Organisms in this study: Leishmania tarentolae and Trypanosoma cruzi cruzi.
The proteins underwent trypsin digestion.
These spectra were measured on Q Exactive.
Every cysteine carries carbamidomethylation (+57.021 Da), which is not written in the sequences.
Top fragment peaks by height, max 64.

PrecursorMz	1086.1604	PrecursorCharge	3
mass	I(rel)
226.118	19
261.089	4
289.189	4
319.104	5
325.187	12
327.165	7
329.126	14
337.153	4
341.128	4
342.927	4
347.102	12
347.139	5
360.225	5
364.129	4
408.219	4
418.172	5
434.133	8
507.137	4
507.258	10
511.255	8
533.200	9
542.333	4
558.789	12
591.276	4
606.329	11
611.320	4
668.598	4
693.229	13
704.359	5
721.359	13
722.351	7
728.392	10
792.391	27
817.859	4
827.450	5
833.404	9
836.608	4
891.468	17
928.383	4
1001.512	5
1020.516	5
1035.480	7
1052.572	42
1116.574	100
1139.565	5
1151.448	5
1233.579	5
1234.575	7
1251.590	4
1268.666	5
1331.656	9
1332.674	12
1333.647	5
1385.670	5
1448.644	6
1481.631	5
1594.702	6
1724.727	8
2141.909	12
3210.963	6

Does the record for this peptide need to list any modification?
Yes, modified as follows: oxidation on M26.

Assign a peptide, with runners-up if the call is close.
VSCADCPTPYSKDIEMASQPQVADVM(+15.99)AAAK
Estimated probability: 99%

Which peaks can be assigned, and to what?
int. QP at 226.12 | int. EM at 261.09 | y(3) at 289.19 | int. PQV at 325.19 | b(3)-18 at 329.13 | int. CAD at 347.10 | b(3) at 347.14 | y(4) at 360.23 | b(4) at 418.17 | int. SCAD at 434.13 | int. CADC at 507.14 | y(5) at 507.26 | int. PQVAD at 511.26 | b(5) at 533.20 | y(6)-64 at 542.33 | y(11)^2+ at 558.79 | int. PYSKD at 591.28 | y(6) at 606.33 | b(6) at 693.23 | int. PYSKDI at 704.36 | y(7) at 721.36 | y(8)-64 at 728.39 | y(8) at 792.39 | y(9) at 891.47 | y(10)-18 at 1001.51 | y(11)-64 at 1052.57 | y(11) at 1116.57 | b(10) at 1151.45 | y(13) at 1331.66 | y(14)-17 at 1385.67 | b(13) at 1481.63 | b(14) at 1594.70

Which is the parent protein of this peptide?
Pyruvate dehydrogenase E1 component subunit beta (LtaPh_2518000, A0A640KP99, Leishmania tarentolae), residues 317 to 346.

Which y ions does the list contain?
y3, y4, y5, y6, y7, y8, y9, y11 and y13.

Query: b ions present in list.
b3, b4, b5, b6, b10, b13 and b14.

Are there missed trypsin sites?
n = 1; after K12.